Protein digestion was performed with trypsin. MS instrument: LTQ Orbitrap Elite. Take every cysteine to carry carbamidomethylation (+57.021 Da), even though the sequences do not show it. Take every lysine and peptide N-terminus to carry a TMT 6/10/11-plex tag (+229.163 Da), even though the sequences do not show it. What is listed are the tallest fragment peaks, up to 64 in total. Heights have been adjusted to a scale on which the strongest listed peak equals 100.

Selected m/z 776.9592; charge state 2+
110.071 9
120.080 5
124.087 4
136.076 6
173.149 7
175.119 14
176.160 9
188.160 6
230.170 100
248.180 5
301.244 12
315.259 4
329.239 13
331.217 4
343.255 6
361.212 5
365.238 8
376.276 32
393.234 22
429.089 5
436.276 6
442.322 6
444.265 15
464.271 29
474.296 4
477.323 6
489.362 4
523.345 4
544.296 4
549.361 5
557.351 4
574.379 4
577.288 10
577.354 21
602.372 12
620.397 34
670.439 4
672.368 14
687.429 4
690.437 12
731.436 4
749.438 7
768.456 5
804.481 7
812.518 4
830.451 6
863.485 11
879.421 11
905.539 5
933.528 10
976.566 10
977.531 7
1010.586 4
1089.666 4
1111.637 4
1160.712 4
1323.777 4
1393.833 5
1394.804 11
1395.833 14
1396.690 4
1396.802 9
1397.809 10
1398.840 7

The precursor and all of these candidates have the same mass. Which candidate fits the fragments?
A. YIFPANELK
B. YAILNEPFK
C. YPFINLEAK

YAILNEPFK, labeled B. Ion types: b and y; matched: 3 for A, 12 for B and 2 for C.

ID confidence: confident, 99%
Fragment ions: Imm-F at 120.080; Imm-Y at 136.076; intact tag at 230.170; a1 at 365.238; y1 at 376.276; b1 at 393.234; a2 at 436.276; b2 at 464.271; y2 at 523.345; a3 at 549.361; b3 at 577.354; y3 at 620.397; b4 at 690.437; y4-H2O at 731.436; y4 at 749.438; b5 at 804.481; y5 at 863.485; b6 at 933.528; y6 at 976.566